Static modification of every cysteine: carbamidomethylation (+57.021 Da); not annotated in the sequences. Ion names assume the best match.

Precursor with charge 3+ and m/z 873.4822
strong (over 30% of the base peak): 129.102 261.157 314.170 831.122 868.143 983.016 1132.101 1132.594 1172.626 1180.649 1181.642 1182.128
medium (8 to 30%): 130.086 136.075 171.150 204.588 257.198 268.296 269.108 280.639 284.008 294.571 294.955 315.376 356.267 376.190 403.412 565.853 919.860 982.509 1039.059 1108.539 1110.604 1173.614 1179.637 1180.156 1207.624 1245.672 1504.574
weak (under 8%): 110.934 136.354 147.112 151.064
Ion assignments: y19²⁺ 13C 1132.594; b2²⁺ 129.102; y2 261.157; y20²⁺ 1181.642; y20-H2O²⁺ 1172.626; y19²⁺ 1132.101; y18²⁺ 1039.059; y10 1207.624; y21²⁺ 1245.672; b20²⁺ 1179.637; y9 1108.539; y17²⁺ 982.509; b2 257.198; b3 356.267; y3 376.190; imm Y 136.075; y1-NH3 130.086; y1 147.112
Possible identities:
1. KKVWINTSDIILVGLRDYQDNK, fairly confident, 90%
Matched intensity: 51% | Precursor neutral mass: 2617.425 Da | Residues whose order the peaks leave open: N6-L12, G14-Q19

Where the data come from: Biological source: Homo sapiens. The peptides result from digestion with trypsin. Peptides were fragmented with HCD.